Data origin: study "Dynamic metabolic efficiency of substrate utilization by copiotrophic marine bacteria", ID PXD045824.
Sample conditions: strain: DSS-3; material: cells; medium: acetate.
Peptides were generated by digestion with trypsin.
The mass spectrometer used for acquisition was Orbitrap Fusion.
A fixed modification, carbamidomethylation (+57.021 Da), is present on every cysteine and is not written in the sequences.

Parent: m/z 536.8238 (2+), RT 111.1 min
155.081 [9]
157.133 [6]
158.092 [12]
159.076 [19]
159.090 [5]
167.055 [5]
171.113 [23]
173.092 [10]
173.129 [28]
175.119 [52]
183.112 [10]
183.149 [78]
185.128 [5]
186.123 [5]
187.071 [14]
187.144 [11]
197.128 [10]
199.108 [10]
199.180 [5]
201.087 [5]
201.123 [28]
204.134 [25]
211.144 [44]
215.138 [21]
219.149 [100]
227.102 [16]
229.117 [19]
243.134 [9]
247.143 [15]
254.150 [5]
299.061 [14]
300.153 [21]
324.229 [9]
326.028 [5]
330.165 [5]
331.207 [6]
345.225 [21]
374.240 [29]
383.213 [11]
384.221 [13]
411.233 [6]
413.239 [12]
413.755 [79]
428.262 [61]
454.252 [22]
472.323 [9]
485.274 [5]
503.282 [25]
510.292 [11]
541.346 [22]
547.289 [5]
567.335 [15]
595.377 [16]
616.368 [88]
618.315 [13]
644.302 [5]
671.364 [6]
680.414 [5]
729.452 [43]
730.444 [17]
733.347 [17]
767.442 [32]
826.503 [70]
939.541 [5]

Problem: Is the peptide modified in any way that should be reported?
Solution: None to report.

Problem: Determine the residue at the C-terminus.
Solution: K, that is, lysine.

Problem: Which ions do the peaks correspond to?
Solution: 204.134 y2 +GK, 374.240 y4 +GL, 503.282 y5 +E, 616.368 y6 +L, 729.452 y7 +L, 826.503 y8 +P, 413.755 y8^2, 247.143 b2 +FV, 186.123 y2-H2O, 485.274 y5-H2O, 219.149 a2, 300.153 LEG internal, 324.229 PLL internal, 413.239 LLEG internal, 510.292 PLLEG internal

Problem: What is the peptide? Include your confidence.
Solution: FVPLLEGLGK (prob. 0.99)

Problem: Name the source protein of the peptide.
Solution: Protein-L-isoaspartate O-methyltransferase (pcm, Q5LQ09, Ruegeria pomeroyi), residues 204 to 213.

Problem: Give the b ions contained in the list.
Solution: b2.